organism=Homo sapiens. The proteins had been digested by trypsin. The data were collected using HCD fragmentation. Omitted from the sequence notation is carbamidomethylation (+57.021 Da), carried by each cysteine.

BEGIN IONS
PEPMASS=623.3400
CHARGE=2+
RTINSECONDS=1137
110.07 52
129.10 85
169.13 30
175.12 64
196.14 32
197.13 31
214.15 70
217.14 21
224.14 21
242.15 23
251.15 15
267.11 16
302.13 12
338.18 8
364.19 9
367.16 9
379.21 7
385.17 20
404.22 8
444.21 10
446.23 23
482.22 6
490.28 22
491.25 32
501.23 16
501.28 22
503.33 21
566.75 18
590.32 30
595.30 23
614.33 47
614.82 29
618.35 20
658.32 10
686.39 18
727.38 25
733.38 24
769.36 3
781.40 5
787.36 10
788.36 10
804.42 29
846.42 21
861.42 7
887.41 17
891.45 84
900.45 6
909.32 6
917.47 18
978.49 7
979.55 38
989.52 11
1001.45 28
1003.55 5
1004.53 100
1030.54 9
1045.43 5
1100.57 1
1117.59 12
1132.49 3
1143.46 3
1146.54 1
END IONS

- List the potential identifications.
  {"QILSADDKTVR": "confident, 99%"}

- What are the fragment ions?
  y1 = 175.12; a2 = 214.15; b2-H2O = 224.14; b2 = 242.15; y8++ = 446.23; y4 = 503.33; precursor-H2O++ = 614.33; precursor-NH3++ = 614.82; y5 = 618.35; y6 = 733.38; y7 = 804.42; y8 = 891.45; y9 = 1004.53

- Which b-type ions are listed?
  b2.

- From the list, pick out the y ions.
  y1, y4, y5, y6, y7, y8 and y9.

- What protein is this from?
  Serine-threonine kinase receptor-associated protein (STRAP, Q9Y3F4), residues 157 to 167.